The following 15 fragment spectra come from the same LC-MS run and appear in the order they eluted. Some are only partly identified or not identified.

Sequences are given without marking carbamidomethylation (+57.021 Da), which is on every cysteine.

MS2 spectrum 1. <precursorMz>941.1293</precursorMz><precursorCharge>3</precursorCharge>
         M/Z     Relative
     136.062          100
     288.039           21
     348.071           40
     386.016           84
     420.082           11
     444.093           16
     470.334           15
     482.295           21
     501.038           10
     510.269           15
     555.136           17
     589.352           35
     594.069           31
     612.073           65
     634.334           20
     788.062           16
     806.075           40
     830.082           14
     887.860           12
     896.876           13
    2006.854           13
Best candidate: no peptide assigned

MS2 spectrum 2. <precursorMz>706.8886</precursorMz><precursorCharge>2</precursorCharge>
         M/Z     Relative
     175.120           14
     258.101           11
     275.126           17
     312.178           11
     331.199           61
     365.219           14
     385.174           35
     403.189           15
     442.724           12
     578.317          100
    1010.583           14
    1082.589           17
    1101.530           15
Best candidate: HHQPVVADVVPSK
Reliability: good, 90%
Monoisotopic mass: 1411.7572 Da | Share of listed intensity explained: 51% | Stretches of unproven order: P4-D8, P11-K13
Identified fragments: y3 331.199, y10 1010.583, b2 275.126, b3 403.189, b8++ 442.724, b10 1082.589, b3-H2O 385.174

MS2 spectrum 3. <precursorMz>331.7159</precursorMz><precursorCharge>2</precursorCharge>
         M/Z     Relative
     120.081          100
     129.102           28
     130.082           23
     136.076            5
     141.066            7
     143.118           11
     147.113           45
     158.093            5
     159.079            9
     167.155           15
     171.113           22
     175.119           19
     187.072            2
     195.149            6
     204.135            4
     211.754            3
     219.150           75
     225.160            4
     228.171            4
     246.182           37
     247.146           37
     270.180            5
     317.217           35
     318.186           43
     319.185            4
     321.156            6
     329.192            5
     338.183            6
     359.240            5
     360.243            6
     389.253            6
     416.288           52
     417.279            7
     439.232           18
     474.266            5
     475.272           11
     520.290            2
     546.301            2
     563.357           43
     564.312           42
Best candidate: no confident match

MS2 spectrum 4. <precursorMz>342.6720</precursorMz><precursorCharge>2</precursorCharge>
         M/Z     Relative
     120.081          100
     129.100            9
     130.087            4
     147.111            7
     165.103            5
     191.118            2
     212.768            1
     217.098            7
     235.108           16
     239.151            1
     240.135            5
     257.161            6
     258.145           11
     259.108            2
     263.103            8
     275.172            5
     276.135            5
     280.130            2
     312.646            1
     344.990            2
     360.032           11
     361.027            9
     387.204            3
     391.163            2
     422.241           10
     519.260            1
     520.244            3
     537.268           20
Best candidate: no reliable match

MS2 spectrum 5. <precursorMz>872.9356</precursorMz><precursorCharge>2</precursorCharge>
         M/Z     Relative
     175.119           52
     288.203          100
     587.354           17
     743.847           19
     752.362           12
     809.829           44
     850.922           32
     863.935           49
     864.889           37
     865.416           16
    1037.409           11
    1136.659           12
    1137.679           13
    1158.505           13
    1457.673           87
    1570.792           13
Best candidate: no confident match

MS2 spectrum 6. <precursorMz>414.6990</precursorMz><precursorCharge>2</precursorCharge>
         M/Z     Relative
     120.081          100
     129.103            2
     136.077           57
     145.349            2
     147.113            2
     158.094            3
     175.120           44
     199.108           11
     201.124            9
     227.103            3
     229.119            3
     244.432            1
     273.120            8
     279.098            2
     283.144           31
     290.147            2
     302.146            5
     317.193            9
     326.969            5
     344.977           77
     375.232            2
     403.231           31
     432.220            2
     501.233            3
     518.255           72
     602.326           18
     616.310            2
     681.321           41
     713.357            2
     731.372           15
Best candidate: unknown

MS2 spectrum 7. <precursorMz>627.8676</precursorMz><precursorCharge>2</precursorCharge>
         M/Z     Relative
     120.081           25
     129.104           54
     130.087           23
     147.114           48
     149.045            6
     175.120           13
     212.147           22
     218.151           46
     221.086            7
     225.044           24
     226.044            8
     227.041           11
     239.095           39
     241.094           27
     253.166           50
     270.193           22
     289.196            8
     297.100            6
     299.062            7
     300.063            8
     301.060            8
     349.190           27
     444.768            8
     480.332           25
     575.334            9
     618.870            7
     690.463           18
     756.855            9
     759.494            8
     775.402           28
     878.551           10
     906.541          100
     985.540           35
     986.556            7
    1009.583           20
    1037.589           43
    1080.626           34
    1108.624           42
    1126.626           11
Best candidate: unidentified

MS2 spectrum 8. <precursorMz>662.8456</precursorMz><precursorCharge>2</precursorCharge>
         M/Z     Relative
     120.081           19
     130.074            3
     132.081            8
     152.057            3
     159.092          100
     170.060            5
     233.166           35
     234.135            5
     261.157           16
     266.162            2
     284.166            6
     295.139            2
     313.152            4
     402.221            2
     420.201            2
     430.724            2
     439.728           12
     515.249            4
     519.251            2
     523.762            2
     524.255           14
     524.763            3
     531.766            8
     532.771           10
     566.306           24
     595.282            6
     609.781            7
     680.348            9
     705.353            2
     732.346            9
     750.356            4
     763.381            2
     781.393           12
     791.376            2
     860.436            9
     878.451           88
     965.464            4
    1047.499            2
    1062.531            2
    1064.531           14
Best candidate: no peptide assigned

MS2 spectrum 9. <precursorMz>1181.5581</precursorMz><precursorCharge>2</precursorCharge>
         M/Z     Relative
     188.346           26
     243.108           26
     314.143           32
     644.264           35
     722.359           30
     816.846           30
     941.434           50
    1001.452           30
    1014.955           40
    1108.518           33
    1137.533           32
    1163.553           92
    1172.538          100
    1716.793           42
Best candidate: not identified

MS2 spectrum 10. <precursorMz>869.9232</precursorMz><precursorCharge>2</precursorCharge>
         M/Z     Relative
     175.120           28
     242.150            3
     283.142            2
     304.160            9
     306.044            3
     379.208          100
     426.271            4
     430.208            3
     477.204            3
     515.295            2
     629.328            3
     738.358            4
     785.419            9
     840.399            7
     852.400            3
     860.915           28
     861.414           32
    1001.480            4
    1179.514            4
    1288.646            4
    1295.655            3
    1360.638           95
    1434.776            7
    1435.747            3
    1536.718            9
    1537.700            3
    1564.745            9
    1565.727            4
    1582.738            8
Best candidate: unknown

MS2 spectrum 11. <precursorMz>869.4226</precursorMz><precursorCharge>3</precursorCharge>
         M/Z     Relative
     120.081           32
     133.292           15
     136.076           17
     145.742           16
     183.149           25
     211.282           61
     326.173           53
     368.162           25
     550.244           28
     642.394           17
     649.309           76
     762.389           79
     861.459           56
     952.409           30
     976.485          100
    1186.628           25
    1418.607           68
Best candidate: no reliable match

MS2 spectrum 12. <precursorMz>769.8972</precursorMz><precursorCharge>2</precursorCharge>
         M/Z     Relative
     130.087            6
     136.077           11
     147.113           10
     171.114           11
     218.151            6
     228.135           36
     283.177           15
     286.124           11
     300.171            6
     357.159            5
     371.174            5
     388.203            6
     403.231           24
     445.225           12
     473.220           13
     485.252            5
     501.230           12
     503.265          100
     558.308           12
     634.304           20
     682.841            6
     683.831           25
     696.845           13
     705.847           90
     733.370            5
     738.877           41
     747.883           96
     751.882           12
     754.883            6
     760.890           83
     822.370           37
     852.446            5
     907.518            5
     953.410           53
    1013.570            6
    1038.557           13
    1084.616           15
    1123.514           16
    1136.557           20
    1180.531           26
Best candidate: unknown

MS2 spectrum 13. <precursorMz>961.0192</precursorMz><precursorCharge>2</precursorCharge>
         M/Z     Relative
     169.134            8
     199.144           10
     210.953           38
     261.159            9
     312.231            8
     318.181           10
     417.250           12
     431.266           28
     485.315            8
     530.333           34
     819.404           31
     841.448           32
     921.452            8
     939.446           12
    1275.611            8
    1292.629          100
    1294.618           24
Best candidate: none found

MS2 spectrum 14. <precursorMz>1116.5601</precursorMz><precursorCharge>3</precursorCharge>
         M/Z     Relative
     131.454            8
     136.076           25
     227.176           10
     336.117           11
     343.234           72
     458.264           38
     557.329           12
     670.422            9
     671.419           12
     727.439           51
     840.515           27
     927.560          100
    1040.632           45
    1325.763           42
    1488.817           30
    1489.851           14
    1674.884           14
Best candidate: unidentified

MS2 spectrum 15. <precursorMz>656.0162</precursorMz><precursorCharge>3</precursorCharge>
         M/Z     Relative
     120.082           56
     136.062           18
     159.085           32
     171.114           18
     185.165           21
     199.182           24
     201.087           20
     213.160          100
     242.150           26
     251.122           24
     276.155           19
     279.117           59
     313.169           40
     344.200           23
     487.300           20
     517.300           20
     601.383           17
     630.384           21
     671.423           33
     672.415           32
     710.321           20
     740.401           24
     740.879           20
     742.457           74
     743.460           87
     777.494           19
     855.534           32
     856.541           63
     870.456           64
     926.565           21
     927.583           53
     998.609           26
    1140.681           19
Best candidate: FHNDPVIEAAELLLQEK
Reliability: good, 85%
Monoisotopic mass: 1965.0207 Da | Share of listed intensity explained: 20% | Stretches of unproven order: F1-V6, I7-E11, L14-Q15, E16-K17
Identified fragments: y2 276.155, y4 517.300, y5 630.384, y6 743.460, b6 710.321, Imm-F 120.082
Looks chimeric with: GIAAAALAALLQAR (2+), giving b2 171.114, b3 242.150, y4 487.300, y6 671.423, y7 742.457

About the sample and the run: Sample species: Brucella abortus. Conditions of this sample: strain: 104-M; material: cells. Protease: trypsin. The instrument used was Q Exactive.